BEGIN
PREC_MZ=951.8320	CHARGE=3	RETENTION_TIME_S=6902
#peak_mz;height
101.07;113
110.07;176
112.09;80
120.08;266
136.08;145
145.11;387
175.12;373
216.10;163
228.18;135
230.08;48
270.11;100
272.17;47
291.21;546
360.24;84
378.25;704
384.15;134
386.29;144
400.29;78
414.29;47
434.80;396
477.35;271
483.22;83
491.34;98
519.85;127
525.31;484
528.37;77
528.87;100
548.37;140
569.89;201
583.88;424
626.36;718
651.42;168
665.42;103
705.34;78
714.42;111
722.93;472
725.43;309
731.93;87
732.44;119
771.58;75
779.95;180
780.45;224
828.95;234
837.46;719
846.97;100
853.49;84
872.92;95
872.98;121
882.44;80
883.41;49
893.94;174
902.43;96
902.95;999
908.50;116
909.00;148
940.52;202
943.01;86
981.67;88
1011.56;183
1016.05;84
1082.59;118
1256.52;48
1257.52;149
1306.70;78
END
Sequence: (itraq4)-LRK(itraq4)LS(ph)IGQYDNDAASQVTFSK(itraq4) [99%]
Chemical formula: C114[13C]9H202N32[15N]3O40P | Monoisotopic mass: 2852.4799 Da | Precursor mass error: -2.0 ppm | Share of listed intensity explained: 63% | Species: Mus musculus | Neutral mass: 2852.474 Da | Order taken from the database: L1-R2, K3-L4, S5-D12
Marked peaks:
291.21 y1+
378.25 y2+
525.31 y3+
626.36 y4+
725.43 y5+
853.49 y6+
940.52 y7+
1011.56 y8+
1082.59 y9+
414.29 b2+
400.29 b4++
360.24 y2-H2O+
705.34 y12-NH3++
434.80 b5-H3PO4++
981.67 b6-H3PO4+
491.34 b6-H3PO4++
519.85 b7-H3PO4++
583.88 b8-H3PO4++
665.42 b9-H3PO4++
722.93 b10-H3PO4++
779.95 b11-H3PO4++
837.46 b12-H3PO4++
872.98 b13-H3PO4++
908.50 b14-H3PO4++
1016.05 b16-H3PO4++
216.10 SQ internal
230.08 DN internal
101.07 imm Q
112.09 imm R-NH3
120.08 imm F
136.08 imm Y
145.11 intact tag
780.45 b11-H3PO4++ M+1
909.00 b14-H3PO4++ M+1

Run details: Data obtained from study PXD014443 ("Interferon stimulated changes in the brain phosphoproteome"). Organism(s): Mus musculus. Sample details: material: primary astrocytes; extract: singly phosphorylated peptides; fraction: 2. Proteins were subjected to digestion with trypsin. What were the spectra measured on? Q Exactive.